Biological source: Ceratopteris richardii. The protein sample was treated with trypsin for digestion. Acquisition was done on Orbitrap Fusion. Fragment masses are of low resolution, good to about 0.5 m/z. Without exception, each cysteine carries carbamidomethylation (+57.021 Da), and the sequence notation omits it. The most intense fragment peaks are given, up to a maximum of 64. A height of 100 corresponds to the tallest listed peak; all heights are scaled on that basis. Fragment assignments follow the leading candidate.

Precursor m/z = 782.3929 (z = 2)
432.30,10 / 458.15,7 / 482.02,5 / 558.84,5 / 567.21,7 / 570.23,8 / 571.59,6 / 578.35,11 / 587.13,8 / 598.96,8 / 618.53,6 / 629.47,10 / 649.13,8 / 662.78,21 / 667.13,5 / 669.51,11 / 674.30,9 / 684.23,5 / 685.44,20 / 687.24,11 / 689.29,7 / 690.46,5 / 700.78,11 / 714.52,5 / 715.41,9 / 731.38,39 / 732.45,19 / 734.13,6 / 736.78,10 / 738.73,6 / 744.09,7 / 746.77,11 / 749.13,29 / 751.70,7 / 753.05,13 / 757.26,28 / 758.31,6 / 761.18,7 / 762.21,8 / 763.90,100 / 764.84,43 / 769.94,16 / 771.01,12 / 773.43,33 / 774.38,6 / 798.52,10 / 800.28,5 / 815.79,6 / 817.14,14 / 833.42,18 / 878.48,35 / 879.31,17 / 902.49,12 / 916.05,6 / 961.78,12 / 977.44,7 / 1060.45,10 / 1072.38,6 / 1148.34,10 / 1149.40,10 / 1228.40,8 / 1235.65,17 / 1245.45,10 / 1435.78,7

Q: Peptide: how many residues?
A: The peptide is 15 residues long.

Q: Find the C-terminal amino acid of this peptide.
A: Arginine, symbol R.

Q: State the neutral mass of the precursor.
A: (m/z − 1.00728) × 2 = 1562.771 Da.

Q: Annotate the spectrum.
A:
mz,ion
432.30,y4
731.38,y7 +PTT
878.48,y8 +M[Oxidation]
977.44,y9 +V
1235.65,y12 +SGN
618.53,y12++
833.42,b8
714.52,y7-NH3
570.23,b6-NH3
902.49,a9
773.43,parent-H2O++
732.45,y7 isotope
879.31,y8 isotope

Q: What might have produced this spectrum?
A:
#1 TNISGNVM[Oxidation]PTTIGSR (0.99)

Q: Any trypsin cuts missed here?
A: Missed sites: 0.

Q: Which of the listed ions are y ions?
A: y4, y7, y8, y9 and y12.

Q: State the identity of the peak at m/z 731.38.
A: The peak at m/z 731.38 comes from y7, that is, the last 7 residues (PTTIGSR), charge 1+.

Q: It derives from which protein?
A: Uncharacterized protein (KP509_34G005500, A0A8T2QGZ2), residues 111 to 125.